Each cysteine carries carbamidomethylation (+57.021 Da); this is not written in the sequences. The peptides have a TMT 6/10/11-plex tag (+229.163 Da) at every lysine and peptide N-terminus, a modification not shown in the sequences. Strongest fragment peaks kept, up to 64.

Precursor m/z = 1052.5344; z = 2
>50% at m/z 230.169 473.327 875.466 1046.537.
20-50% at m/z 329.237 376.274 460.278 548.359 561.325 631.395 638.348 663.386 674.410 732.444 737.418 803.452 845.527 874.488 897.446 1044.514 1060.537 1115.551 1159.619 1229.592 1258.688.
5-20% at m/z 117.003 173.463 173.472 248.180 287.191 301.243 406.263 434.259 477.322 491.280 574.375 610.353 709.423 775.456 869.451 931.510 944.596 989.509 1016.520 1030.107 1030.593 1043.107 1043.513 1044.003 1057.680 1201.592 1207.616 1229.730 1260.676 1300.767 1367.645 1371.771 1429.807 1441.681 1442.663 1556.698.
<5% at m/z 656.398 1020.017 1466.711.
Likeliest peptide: GFGFVCFANPDDATK
Probability correct: 99%
Mods: only the fixed ones | Calculated monoisotopic mass: 2103.0501 Da | Share of listed intensity explained: 46% | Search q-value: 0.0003 | From protein: Polyadenylate-binding protein (CTHT_0042990, G0SAP2) | Residues: 435-449 | Order not shown by the fragments: P10-D11
Annotated peaks:
ion	m/z
tag ion	230.169
b1	287.191
y1	376.274
a2	406.263
b2	434.259
y2	477.322
b3	491.280
y3	548.359
a4	610.353
b4	638.348
y4	663.386
a5	709.423
b5	737.418
a6	869.451
y6	875.466
b6	897.446
y7	989.509
a7	1016.520
b7	1044.514
y8	1060.537
b8	1115.551
a9	1201.592
y9	1207.616
b9	1229.592
y10	1367.645
b11	1441.681
y11	1466.711
b12	1556.698

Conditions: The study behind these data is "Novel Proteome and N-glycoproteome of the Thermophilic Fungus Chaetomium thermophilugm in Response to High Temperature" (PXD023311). The sample was sourced from Thermochaetoides thermophila. The protease used was trypsin. For these measurements the instrument was Q Exactive Plus and fragmentation was done by HCD.